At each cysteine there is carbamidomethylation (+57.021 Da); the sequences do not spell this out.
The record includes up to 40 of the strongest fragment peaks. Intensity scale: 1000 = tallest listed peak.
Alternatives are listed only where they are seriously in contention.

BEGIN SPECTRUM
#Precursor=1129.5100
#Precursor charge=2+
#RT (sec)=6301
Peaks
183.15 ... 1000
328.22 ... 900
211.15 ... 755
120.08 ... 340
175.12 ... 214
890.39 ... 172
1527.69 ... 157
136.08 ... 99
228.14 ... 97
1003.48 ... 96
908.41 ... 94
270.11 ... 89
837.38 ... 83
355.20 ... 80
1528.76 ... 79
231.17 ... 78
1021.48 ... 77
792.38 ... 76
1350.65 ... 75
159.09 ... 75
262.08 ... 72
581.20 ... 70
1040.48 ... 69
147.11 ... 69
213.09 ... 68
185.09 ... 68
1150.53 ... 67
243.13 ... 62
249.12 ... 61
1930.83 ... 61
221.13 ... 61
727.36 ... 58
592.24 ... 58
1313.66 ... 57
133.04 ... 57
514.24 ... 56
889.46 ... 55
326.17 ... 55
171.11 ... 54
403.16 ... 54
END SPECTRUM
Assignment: GGTGSSYNLAIEEACTFGDPIV (highly likely, 90%)
Modifications: only the fixed ones
Chemical formula: C97H148N24O36S
Monoisotopic mass: 2257.0209 Da
Source protein: Cathepsin Z (Ctsz, Q9R1T3)
Residues: 285-306
Observed mass: 2257.005 Da
Annotated peaks:
120.08: F immonium
133.04: C(cam) immonium
136.08: Y immonium
231.17: y2
270.11: internal GDP
326.17: internal DPI
328.22: y3
592.24: b7-H2O
837.38: b9
890.39: b10-H2O
908.41: b10
1003.48: b11-H2O
1021.48: b11
1150.53: b12
1930.83: b19

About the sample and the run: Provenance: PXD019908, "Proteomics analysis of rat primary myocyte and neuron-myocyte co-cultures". The analysed material came from Rattus norvegicus. Experimental condition: material: neonatal cardiomyocyte and sympathetic neuron co-culture cells; treatment: co-culture with sympathetic stellate neurons. Protease used: trypsin. MS used: Q Exactive.